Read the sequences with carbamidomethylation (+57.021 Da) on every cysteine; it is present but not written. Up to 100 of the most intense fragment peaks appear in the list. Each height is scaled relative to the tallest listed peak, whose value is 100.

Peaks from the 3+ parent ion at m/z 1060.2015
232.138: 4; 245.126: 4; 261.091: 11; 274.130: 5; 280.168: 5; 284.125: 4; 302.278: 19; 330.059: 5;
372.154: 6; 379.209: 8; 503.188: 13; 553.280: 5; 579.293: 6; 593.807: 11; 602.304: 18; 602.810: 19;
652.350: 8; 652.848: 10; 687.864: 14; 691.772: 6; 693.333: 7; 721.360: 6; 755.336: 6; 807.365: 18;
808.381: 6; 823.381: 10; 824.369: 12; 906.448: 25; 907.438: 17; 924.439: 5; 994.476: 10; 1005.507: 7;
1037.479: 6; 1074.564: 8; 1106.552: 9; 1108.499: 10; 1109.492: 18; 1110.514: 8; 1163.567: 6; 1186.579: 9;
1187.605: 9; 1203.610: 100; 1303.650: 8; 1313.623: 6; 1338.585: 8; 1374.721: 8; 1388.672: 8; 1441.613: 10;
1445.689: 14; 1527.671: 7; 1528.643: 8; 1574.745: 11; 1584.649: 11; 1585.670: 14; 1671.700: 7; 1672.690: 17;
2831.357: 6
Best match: IFGVDLGTTNSVVAVMEGGQPTVVNNAEGFR
How sure: 90%
Other contenders: n/a
PTMs: none | Precursor error: +2.0 ppm | Share of listed intensity explained: 47% | Residues whose order the peaks leave open: I1-A14, V15-M16, G19-Q20, A27-E28, G29-R31
Fragment matches: 1203.61 [y11+]; 906.45 [y8+]; 602.81 [y11++ isotope]; 602.30 [y11++]; 807.37 [y7+]; 1445.69 [y14+]; 261.09 [internal ME]; 1574.75 [y15+]; 593.81 [y11-NH3++]; 1186.58 [y11-NH3+]; 1106.55 [y10+]; 1187.61 [b12-NH3+]; 379.21 [y3+]; 1388.67 [y13+]; 1374.72 [b14+]; 693.33 [y6+]; 1005.51 [y9+]; 579.29 [y5+]

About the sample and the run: This one is from Ectocarpus siliculosus. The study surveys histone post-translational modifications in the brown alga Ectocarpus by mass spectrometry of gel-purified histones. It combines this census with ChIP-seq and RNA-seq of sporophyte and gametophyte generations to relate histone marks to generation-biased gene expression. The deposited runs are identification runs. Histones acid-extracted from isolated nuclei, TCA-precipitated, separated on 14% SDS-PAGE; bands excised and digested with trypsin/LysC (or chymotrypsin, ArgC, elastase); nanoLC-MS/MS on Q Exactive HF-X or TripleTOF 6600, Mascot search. Conditions of this sample: strain: Ec32; material: histones from isolated nuclei; extract: acid-extracted histones, SDS-PAGE gel band, protease digest. Enzyme: trypsin. For these measurements the instrument was Q Exactive HF-X and fragmentation was done by HCD.